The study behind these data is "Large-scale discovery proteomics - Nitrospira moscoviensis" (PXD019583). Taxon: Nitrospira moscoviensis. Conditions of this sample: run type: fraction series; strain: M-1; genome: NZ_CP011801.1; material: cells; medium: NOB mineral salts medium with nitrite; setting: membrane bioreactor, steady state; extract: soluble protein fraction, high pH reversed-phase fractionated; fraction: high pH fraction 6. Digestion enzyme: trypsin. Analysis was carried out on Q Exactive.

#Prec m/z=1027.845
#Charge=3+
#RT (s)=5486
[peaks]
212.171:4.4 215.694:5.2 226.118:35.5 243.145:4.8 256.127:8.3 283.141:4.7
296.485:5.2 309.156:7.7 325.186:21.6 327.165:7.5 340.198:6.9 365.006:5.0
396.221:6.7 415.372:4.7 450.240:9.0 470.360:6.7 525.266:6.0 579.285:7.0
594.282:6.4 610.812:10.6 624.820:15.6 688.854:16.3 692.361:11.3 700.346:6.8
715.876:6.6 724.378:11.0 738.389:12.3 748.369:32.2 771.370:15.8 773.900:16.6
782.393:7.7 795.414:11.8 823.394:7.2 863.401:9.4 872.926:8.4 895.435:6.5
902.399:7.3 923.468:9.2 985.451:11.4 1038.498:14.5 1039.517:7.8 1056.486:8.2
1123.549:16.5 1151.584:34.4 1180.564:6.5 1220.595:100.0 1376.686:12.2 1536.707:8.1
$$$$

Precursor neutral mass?
3080.513 Da, the result of (m/z minus 1.00728) times 3.

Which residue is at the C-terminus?
The residue is lysine (K).

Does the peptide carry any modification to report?
No, there is none to report.

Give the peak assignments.
mz,ion
226.12,internal-PQ
256.13,internal-PGT
325.19,b_3-H2O
327.17,internal-PGTA
396.22,internal-PQVA
450.24,y_4
525.27,internal-PQVAE
579.29,y_5
610.81,y_12^2
624.82,b_12^2
688.85,b_13^2
692.36,y_6
724.38,b_6
738.39,b_14^2
773.90,b_15^2
795.41,b_7
823.39,y_7
872.93,b_17-H2O^2
923.47,b_9
1038.50,b_10
1123.55,y_11
1151.58,b_11
1220.60,y_12
1376.69,b_13

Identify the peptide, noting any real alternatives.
{"VKDLMHAGADLPQVAESVPGTAAMLEMTAK": "99%"}

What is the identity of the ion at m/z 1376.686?
m/z 1376.686 = b_13; the first 13 residues (VKDLMHAGADLPQ), charge 1+.

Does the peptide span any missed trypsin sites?
1 skipped, after K2.

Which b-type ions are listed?
b6, b7, b9, b10, b11, b12, b13, b14 and b15.

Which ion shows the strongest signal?
m/z 1220.595 is identified as y_12, representing the last 12 residues (PGTAAMLEMTAK), charge 1+.